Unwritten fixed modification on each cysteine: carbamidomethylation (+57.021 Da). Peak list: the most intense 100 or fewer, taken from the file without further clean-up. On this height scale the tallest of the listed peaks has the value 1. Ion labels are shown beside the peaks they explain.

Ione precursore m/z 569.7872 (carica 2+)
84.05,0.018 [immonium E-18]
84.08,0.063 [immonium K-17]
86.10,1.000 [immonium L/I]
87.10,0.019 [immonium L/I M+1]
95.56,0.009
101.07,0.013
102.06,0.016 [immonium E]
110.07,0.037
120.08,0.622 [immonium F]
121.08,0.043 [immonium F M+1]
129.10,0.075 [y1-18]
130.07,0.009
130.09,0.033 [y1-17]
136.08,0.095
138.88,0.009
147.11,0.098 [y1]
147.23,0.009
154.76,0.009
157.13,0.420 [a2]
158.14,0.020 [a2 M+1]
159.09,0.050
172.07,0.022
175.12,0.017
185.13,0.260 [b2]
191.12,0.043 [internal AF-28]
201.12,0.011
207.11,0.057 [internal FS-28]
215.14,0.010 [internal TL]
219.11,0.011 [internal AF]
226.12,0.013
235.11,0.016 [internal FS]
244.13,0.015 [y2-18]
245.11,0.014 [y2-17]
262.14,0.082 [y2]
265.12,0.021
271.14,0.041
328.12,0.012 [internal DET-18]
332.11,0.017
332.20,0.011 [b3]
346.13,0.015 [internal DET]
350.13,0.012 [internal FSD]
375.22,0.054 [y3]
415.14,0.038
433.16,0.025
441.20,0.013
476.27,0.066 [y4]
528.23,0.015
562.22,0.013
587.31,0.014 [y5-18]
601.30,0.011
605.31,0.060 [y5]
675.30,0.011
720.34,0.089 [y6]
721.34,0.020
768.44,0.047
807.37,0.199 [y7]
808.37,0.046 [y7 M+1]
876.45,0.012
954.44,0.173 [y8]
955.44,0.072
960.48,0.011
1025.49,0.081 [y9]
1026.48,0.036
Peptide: LAFSDETLDK
Est. probability: 99%
Mods: none | Matched intensity: 84% | Cleavages seen: 9 of 9 | Residues the ladder does not order: none

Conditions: Species: Homo sapiens. Sample conditions: material: cell line; strain: CAOV3. Fragmentation method: HCD.